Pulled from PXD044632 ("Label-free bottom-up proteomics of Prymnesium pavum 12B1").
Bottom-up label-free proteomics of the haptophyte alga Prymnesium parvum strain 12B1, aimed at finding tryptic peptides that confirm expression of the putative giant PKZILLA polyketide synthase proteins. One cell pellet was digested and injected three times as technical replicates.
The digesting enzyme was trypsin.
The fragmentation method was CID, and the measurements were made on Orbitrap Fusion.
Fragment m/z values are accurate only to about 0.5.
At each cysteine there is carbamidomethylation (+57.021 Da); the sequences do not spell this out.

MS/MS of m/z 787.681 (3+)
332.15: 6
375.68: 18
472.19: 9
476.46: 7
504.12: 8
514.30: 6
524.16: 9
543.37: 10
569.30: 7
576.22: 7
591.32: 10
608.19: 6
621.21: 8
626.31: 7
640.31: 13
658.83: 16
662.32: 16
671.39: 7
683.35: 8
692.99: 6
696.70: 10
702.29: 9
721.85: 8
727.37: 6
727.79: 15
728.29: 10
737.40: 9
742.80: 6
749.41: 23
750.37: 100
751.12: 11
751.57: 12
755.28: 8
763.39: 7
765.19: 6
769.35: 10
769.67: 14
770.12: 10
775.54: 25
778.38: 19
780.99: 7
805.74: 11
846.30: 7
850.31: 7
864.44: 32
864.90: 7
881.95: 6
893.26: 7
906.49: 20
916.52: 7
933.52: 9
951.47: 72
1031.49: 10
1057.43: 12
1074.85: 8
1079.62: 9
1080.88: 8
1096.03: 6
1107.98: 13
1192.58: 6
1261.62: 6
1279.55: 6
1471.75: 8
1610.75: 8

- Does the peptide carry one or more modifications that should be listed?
  Nope.

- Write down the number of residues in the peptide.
  Peptide length = 21 residues.

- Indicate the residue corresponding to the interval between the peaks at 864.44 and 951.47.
  Gap: 87.03 | Match: serine (S) | Residue mass: 87.03

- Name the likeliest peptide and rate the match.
  EAMPDKFDFESLSDSADDLTK
Confidence: 99%

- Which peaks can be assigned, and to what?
  332.15,b3
375.68,y7++
576.22,y11++
591.32,y5
640.31,b11-H2O++
662.32,y6
749.41,y7
850.31,b15++
864.44,y8
906.49,a8
916.52,b8-H2O
933.52,y9-H2O
951.47,y9
1057.43,b19++
1080.88,y19++
1107.98,b20++
1192.58,b10-H2O
1279.55,b11-H2O